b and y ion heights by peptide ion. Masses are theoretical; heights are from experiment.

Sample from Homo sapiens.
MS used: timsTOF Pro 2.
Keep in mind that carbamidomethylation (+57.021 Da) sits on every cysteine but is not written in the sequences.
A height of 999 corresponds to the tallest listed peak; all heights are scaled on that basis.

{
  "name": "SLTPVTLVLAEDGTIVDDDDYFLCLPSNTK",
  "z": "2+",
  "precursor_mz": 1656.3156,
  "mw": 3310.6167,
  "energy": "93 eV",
  "peak_list": [[362.203, 782, "y3"], [449.235, 373, "y4"], [498.292, 409, "b5"], [546.288, 999, "y5"], [659.372, 614, "y6"], [712.424, 662, "b7"], [811.492, 373, "b8"], [819.403, 590, "y7"], [924.576, 349, "b9"], [932.487, 156, "y8"], [1079.555, 120, "y9"], [1124.656, 566, "b11"], [1239.683, 277, "b12"], [1702.726, 217, "y14"], [1724.932, 554, "b17"], [1801.795, 144, "y15"]]
}

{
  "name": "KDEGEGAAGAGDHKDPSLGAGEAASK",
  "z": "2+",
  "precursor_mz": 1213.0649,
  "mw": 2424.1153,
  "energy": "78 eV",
  "peak_list": [[305.182, 571, "y3"], [376.219, 761, "y4"], [505.262, 761, "y5"], [559.236, 919, "b5"], [633.320, 412, "y7"], [687.294, 840, "b7"], [690.342, 380, "y8"], [758.332, 856, "b8"], [803.426, 793, "y9"], [815.353, 428, "b9"], [987.511, 999, "y11"], [1058.438, 840, "b12"]]
}

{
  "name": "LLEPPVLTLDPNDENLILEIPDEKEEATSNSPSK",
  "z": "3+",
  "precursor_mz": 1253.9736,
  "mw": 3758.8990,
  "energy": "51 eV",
  "peak_list": [[227.175, 697, "b2"], [396.198, 592, "y8²⁺"], [418.230, 815, "y4"], [453.271, 920, "b4"], [532.273, 933, "y5"], [619.305, 526, "y6"], [649.392, 657, "b6"], [720.352, 592, "y7"], [762.476, 868, "b7"], [791.389, 999, "y8"], [976.608, 815, "b9"], [1049.475, 342, "y10"], [1306.612, 579, "y12"], [1420.744, 250, "b25²⁺"], [1518.692, 618, "y14"], [1702.851, 500, "y31²⁺"], [1760.818, 513, "y16"], [1873.903, 697, "y17"]]
}